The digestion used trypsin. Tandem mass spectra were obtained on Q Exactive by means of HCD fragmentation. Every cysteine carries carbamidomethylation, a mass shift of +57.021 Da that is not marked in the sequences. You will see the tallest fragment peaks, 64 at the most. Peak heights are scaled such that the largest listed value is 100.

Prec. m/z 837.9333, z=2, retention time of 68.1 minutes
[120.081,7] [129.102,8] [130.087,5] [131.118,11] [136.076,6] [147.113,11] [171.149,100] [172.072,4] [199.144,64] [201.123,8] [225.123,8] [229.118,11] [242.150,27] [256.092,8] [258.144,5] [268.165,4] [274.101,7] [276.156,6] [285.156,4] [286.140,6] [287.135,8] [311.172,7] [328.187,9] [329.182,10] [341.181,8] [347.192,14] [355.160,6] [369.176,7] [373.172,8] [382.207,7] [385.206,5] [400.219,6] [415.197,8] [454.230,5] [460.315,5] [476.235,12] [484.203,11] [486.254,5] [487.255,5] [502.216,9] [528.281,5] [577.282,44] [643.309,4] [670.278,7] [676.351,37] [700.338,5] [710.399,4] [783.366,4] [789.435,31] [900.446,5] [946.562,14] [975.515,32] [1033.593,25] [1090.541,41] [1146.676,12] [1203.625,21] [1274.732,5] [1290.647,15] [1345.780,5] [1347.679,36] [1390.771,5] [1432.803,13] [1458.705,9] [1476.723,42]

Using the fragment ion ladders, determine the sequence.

In neutral form, the 2+ precursor at m/z 837.9333 has a mass of 1673.852 Da.

y ladder as read from the C-terminus, with water plus a proton (19.018) as the base:
y1 147.113: +128.095 = K
y2 276.156: +129.043 = E
y3 347.192: +71.036 = A
y4 476.235: +129.043 = E
y5 577.282: +101.047 = T
y6 676.351: +99.069 = V
y7 789.435: +113.084 = L/I
y8 975.515: +186.080 = W
y9 1090.541: +115.026 = D
y10 1203.625: +113.084 = L/I
y11 1290.647: +87.022 = S
y12 1347.679: +57.032 = G
y13 1476.723: +129.044 = E
From the last y ion to the whole peptide (MH+): 198.14 = a mass that would fit V + V

b series, N-terminal end first, starting from the mass of a proton (1.007):
b2 199.144: +198.137 = a mass that would fit V + V
b3 328.187: +129.043 = E
b4 385.206: +57.019 = G

Reading, N- to C-terminus: {198.137}EGSLDWLVTEAEK (unresolved stretches are given as masses). Mass does not tell L from I, so L stands for either.

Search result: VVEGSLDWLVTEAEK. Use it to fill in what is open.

- VV: calculated 198.137, observed 198.137
The whole peptide comes to 1673.851 Da, against 1673.852 measured.

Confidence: 99%
Identified fragments: 129.102 y1-18 | 130.087 y1-17 | 147.113 y1 | 171.149 a2 | 199.144 b2 | 201.123 int(SL) | 229.118 int(VE) | 256.092 int(EGS-18) | 258.144 y2-18 | 274.101 int(EGS) | 276.156 y2 | 286.140 int(VEG) | 328.187 b3 | 329.182 y3-18 | 347.192 y3 | 373.172 int(VEGS) | 385.206 b4 | 415.197 int(LDW) | 454.230 b5-18 | 476.235 y4 | 528.281 int(LDWL) | 577.282 y5 | 676.351 y6 | 789.435 y7 | 975.515 y8 | 1090.541 y9 | 1203.625 y10 | 1290.647 y11 | 1347.679 y12 | 1458.705 y13-18 | 1476.723 y13